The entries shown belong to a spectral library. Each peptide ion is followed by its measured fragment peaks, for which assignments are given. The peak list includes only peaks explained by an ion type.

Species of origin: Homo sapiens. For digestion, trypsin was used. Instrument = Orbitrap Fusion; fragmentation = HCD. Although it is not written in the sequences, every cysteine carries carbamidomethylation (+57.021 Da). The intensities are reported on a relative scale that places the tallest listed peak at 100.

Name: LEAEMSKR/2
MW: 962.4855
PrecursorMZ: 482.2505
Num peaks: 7
175.120 6 y1+
215.139 44 a2+
243.135 42 b2+
314.171 24 b3+
650.327 39 y5+
721.367 100 y6+
850.405 22 y7+
Confidence: 0.98

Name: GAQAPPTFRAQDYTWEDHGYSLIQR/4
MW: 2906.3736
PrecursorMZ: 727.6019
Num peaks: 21
129.066 11 b2+
159.092 10 imm W
175.119 9 y1+
200.104 13 int AQ
257.124 46 b3+
328.161 23 b4+
487.265 35 y8++
544.784 9 y9++
616.378 26 y5+
702.341 9 b13++
779.444 30 y6+
828.405 41 y20+++
836.465 97 y7+
860.756 100 y21+++
884.425 9 y22+++
901.907 9 b16-NH3++
973.527 43 y8+
1088.537 31 y9+
1217.596 19 y10+
1242.089 20 y20++
1242.586 41 y20++ M+1
Confidence: 0.99